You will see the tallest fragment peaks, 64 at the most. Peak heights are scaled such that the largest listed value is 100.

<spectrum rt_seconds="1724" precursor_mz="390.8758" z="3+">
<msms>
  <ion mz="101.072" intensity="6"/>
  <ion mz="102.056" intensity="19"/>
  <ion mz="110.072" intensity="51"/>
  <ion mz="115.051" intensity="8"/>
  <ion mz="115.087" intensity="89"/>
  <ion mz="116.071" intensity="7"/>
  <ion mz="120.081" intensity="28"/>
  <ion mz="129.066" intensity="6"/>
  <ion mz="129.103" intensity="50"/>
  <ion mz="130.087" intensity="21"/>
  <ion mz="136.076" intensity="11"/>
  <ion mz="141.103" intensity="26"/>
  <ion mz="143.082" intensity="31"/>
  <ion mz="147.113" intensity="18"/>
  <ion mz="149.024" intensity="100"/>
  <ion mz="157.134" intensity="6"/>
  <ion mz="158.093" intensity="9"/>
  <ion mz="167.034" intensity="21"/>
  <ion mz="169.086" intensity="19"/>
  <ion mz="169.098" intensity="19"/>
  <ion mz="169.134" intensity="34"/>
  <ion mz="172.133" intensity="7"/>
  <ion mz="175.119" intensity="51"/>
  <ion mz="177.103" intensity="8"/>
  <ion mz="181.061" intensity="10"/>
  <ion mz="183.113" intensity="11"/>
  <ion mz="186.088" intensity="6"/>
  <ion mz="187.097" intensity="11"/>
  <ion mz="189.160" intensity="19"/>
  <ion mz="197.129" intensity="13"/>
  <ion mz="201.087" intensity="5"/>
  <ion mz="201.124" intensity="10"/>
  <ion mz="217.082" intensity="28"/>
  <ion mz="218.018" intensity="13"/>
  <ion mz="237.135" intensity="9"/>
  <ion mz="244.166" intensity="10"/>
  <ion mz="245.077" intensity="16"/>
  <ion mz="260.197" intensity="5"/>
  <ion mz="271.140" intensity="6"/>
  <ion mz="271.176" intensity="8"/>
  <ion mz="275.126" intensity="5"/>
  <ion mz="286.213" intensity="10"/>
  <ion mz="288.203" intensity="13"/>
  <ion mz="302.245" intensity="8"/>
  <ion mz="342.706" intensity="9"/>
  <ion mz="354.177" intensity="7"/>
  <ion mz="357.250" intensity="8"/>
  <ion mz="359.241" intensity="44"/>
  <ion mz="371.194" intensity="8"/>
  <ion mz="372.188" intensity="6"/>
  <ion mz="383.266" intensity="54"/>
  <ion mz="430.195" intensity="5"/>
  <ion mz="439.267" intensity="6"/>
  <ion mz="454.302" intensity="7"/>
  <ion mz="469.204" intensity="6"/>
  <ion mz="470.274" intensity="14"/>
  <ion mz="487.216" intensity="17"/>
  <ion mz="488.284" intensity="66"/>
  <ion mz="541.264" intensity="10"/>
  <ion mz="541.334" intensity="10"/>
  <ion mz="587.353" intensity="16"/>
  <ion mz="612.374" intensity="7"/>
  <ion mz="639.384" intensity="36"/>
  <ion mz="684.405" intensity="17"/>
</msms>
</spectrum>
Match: DEK[+114.0429]PVEAIR (prob. 99%)
Chemical formula: C49H83N15O18
Monoisotopic mass: 1169.6041 Da
Error: +1.3 ppm
Cleavages seen: 7 of 8
Taxon: Homo sapiens
Fragment annotation:
488.284 y4
175.119 y1
359.241 y3
217.082 a2
102.056 Imm-E
487.216 b3
684.405 y6
245.077 b2
587.353 y5
470.274 y4-H2O
288.203 y2
158.093 y1-NH3
342.706 y6++
271.176 y2-NH3
469.204 b3-H2O
439.267 int(K[+114.0429]PV)

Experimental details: Sample origin: Homo sapiens. Proteins were subjected to digestion with trypsin. Measured on Q Exactive (HCD).